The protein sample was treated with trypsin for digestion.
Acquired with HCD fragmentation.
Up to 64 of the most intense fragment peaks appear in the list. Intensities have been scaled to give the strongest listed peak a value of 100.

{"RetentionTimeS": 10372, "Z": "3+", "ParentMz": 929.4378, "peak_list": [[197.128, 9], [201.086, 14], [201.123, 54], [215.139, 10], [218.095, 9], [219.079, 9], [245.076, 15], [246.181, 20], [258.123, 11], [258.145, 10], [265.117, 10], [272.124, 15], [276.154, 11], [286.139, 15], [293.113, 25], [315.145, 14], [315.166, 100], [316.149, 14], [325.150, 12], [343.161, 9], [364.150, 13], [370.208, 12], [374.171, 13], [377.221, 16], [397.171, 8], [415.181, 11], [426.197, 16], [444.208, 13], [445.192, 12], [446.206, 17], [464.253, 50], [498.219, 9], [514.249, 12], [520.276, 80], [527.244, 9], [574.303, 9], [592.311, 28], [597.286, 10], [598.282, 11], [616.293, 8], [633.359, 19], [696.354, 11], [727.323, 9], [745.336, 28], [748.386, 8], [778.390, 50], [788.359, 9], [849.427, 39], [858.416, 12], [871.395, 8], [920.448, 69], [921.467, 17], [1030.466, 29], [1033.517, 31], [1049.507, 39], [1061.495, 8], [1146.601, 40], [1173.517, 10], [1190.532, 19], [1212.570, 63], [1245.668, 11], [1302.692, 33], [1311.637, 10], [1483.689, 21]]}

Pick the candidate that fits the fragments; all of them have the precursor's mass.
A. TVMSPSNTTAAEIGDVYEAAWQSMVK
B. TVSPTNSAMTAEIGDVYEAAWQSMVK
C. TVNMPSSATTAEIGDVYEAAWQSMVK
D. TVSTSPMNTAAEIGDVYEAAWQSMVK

Answer: C

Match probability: 99%
Labelled peaks: y(2) +VK at 246.18, y(3) +M at 377.22, y(4) +S at 464.25, y(5) +Q at 592.31, y(6) +W at 778.39, y(7) +A at 849.43, y(9) +EA at 1049.51, y(10) +Y at 1212.57, y(11) +V at 1311.64, y(13) +GD at 1483.69, b(2) +TV at 201.12, b(3) +N at 315.17, b(4) +M at 446.21, b(8) at 788.36, b(11) +TTA at 1061.50, b(12) +E at 1190.53, y(5)-H2O at 574.30, b(9)-H2O at 871.40, b(12)-NH3 at 1173.52, internal AE at 201.09, internal SM at 219.08, internal AW at 258.12, internal YE-CO at 265.12, internal PSS at 272.12, internal IGD at 286.14, internal YE at 293.11, internal WQ at 315.15, internal PSSA at 343.16, internal YEA at 364.15, internal EIGD at 415.18, internal PSSAT at 444.21